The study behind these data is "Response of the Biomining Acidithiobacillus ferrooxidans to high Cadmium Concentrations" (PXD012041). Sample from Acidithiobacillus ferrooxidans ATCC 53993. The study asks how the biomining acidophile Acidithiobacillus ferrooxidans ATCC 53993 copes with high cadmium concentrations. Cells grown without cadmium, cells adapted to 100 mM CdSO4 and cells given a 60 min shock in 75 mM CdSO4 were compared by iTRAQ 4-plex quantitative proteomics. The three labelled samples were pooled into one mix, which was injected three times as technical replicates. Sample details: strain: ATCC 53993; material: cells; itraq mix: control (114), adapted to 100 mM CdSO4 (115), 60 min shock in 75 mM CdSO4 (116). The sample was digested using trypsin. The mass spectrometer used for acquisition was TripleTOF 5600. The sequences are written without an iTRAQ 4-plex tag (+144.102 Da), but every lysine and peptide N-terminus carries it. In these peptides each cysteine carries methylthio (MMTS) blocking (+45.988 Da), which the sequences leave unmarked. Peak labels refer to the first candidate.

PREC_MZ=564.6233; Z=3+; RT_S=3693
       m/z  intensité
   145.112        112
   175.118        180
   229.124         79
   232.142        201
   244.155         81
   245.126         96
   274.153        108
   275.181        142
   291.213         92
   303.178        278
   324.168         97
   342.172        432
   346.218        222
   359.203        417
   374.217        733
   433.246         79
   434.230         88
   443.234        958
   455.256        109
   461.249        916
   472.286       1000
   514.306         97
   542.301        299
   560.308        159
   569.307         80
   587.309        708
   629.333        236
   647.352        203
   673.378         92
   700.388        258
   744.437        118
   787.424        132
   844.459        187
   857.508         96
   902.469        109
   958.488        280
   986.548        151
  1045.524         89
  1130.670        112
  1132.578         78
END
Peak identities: 175.118 (y1+ +R); 359.203 (y3+ +PS); 472.286 (y4+ +L); 587.309 (y5+ +D); 700.388 (y6+ +I); 787.424 (y7+ +S); 844.459 (y8+ +G); 958.488 (y10+ +GG); 1045.524 (y11+ +S); 1132.578 (y12+ +S); 232.142 (b1+ +S); 303.178 (b2+ +A); 374.217 (b3+ +A); 461.249 (b4+ +S); 560.308 (b5+ +V); 647.352 (b6+ +S); 245.126 (y2-NH3+); 342.172 (y3-NH3+); 455.256 (y4-NH3+); 569.307 (y5-H2O+); 443.234 (b4-H2O+); 542.301 (b5-H2O+); 629.333 (b6-H2O+); 275.181 (a2+); 346.218 (a3+)
Peptide call: SAASVSSGGGSIDLPSR
ID confidence: 0.99
Alternative assignments: n/a
Mods: only the fixed ones
Explained intensity: 85%
Bonds covered: 14 of 16
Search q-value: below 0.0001
Protein: Transporter (DN052_06325, A0A2W1KL88)
Position in protein: 204-220
Residues the ladder does not order: P15-S16